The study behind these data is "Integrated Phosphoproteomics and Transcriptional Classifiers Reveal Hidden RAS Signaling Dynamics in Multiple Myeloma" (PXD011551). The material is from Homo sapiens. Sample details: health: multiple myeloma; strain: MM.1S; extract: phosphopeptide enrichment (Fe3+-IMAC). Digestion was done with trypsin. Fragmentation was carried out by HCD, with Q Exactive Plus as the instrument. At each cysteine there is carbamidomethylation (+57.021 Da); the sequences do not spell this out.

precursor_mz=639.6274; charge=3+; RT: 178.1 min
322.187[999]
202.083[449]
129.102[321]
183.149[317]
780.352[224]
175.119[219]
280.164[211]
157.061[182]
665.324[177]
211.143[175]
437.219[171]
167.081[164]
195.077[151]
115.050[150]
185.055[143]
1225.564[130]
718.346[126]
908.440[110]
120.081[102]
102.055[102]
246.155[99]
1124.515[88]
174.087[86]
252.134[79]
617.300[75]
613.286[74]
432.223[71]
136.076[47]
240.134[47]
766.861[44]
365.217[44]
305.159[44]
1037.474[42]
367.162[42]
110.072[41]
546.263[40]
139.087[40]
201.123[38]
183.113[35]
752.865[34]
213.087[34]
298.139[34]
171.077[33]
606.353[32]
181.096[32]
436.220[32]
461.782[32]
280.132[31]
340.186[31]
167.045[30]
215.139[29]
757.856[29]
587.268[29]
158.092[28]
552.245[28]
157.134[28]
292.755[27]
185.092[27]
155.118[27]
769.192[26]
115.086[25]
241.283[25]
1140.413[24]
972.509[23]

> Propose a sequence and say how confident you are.
SNIS[Phospho]PLTSEKDLDDFR
Match probability: 0.99

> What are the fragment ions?
y2 (322.187); b2 (202.083); int. PL-CO (183.149); y6 (780.352); y1 (175.119); y5 (665.324); int. PL (211.143); y3 (437.219); b2-NH3 (185.055); y10 (1225.564); y12(2+) (718.346); y7 (908.440); immonium F (120.081); immonium E (102.055); y9 (1124.515); a2 (174.087); y10(2+) (613.286); y2-NH3 (305.159); y8 (1037.474); y13-H3PO4(2+) (752.865); b3-NH3 (298.139); int. LT (215.139); y1-NH3 (158.092); y4 (552.245)

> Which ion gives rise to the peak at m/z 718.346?
The ion y12(2+) accounts for m/z 718.346: the last 12 residues (PLTSEKDLDDFR), charge 2+.

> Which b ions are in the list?
b2.